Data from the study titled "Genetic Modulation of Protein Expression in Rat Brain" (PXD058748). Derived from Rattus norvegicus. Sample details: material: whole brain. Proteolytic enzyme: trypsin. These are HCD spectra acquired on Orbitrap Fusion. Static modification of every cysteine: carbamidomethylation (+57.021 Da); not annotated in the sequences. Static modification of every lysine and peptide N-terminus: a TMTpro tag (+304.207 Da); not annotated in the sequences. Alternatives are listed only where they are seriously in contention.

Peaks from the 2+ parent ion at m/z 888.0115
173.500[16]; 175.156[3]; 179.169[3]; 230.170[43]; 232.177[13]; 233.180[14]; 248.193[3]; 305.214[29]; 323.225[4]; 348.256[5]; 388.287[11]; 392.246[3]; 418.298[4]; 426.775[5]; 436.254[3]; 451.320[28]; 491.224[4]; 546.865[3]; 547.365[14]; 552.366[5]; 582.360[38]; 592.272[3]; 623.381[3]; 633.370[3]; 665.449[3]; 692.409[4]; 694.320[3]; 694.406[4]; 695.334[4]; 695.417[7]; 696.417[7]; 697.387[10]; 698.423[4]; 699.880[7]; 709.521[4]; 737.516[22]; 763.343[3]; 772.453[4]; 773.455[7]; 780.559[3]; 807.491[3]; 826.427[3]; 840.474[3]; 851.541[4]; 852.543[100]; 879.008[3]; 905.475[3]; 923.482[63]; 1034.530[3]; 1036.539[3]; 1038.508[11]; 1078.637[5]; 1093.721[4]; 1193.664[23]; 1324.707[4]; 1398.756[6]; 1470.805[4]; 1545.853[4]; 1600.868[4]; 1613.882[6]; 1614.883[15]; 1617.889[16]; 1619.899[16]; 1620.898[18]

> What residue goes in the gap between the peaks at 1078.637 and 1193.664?
Gap 115.027: aspartate (D), residue mass 115.027.

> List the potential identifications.
KDPEDMK (99%)

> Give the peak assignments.
852.543: b(2)
923.482: y(5)
582.360: y(2)
305.214: whole tag
451.320: y(1)
1193.664: b(5)
737.516: b(1)
1038.508: y(6)
697.387: y(3)
1078.637: b(4)
1324.707: b(6)
709.521: a(1)
826.427: y(4)
879.008: precursor-H2O++
905.475: y(5)-H2O

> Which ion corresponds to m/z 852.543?
The peak at m/z 852.543 comes from b(2), that is, the first 2 residues (KD), charge 1+.

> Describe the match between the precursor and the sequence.
Compared with the calculated m/z (888.0131), the error amounts to -1.8 ppm.

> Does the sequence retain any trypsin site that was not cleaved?
1, after K1.

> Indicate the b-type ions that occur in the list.
b1, b2, b4, b5 and b6.